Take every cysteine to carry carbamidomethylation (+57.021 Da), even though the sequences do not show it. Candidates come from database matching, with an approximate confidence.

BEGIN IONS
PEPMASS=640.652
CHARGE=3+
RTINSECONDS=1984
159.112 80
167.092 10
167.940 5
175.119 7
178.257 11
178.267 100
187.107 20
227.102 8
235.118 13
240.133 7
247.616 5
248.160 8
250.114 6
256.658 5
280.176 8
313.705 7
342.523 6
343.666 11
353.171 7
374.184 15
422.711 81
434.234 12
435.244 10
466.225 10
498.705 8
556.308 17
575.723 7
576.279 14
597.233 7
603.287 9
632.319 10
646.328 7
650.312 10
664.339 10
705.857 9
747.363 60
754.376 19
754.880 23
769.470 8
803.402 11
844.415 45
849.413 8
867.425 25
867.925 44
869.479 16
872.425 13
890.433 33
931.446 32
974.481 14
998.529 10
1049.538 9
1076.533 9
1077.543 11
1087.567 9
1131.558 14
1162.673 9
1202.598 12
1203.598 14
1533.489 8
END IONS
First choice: SVPEPHAATVSPPTDGTTR (99%)
Calculated monoisotopic mass: 1918.9385 Da | Cleavages seen: 12 of 18 | Protein match: Microtubule associated protein 1A (MAP1A, A0A096NSP2) | Residues: 1254-1272 | Termini: one end was not made by the enzyme | Order not fixed by the main ion series: S1-V2, P3-E4, H6-A7, T14-D15, G16-T18
Peak identities: 175.119 y1+ | 434.234 y4+ | 650.312 y6+ | 747.363 y7+ | 374.184 y7++ | 844.415 y8+ | 422.711 y8++ | 931.446 y9+ | 466.225 y9++ | 1131.558 y11+ | 1202.598 y12+ | 705.857 y14++ | 754.376 y15++ | 867.425 y17++ | 187.107 b2+ | 890.433 b9+ | 1076.533 b11+ | 872.425 b9-H2O+ | 159.112 a2+ | 227.102 internal-PE | 235.118 internal-PH | 603.287 internal-PEPHAA | 754.880 y15++ isotope | 867.925 y17++ isotope | 1077.543 b11+ isotope | 1203.598 y12+ isotope

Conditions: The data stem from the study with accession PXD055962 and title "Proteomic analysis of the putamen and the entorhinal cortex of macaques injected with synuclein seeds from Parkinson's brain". Sample conditions: organism: Papio (baboon). The proteins underwent trypsin digestion. The spectra come from Orbitrap Fusion Lumos, and fragmentation was by HCD.